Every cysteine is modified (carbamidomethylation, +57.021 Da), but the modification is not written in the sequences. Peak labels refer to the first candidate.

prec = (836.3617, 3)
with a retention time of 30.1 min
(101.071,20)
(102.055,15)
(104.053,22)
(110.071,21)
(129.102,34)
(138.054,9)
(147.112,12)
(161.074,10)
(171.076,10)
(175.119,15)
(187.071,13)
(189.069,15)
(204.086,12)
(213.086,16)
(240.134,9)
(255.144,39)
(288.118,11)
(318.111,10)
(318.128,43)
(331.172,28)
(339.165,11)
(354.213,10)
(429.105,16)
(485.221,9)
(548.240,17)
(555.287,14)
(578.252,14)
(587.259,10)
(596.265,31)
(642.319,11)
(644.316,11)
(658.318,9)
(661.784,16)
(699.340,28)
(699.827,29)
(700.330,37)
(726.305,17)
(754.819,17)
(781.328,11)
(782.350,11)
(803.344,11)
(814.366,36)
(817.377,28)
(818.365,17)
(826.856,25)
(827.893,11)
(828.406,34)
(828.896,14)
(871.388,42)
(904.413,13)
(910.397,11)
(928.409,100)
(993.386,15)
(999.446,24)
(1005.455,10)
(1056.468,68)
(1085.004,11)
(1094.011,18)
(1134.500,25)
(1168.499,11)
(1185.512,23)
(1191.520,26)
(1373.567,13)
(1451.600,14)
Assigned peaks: y2 +HV = 255.144 | y3 +V = 354.213 | y5 +SN = 555.287 | y6 +S = 642.319 | y7 +G = 699.340 | y8 +N[Deamidated] = 814.366 | y9 +G = 871.388 | y10 +G = 928.409 | y11 +A = 999.446 | y12 +G = 1056.468 | y13 +E = 1185.512 | y15 +GM = 1373.567 | b3 +SSR = 331.172 | b8 = 817.377 | b9 +S = 904.413 | b10 +T = 1005.455 | b11 +E = 1134.500 | b12 +G = 1191.520 | b12^2 = 596.265 | b13^2 +M = 661.784 | b14 +E = 1451.600 | b14^2 = 726.305 | b15^2 +G = 754.819 | y10-H2O = 910.397 | b12-H2O^2 = 587.259 | b16-H2O^2 = 781.328 | int GM-CO = 161.074 | int EG = 187.071 | int GM = 189.069 | int TEG = 288.118 | int EGM = 318.111 | int STE = 318.128 | imm. Q = 101.071 | imm. E = 102.055 | imm. M = 104.053 | imm. H = 110.071
Putative peptide: SSRPSSSQSTEGMEGAGGN[Deamidated]GSSNVHV (high, 99%)
Mods: deamidation on N19
Chemical formula: C96H155N33O44S
Calculated mass: 2506.0626 Da
Precursor error: +0.3 ppm
Explained intensity: 65%
Bonds covered: 17 of 25
Protein match: Polycystin-2 (PKD2, Q13563)
Position in protein: 943-968
Species: Homo sapiens
Observed mass: 2506.063 Da
Residues the ladder does not order: S1-R3, P4-Q8, S22-N23, H25-V26

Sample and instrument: In terms of species, the sample is from Homo sapiens. Recorded for this sample: method: strong cation exchange fractionation; extract: strong cation exchange peptide fraction; fraction: SCX fraction 4. Fragmentation was done with HCD.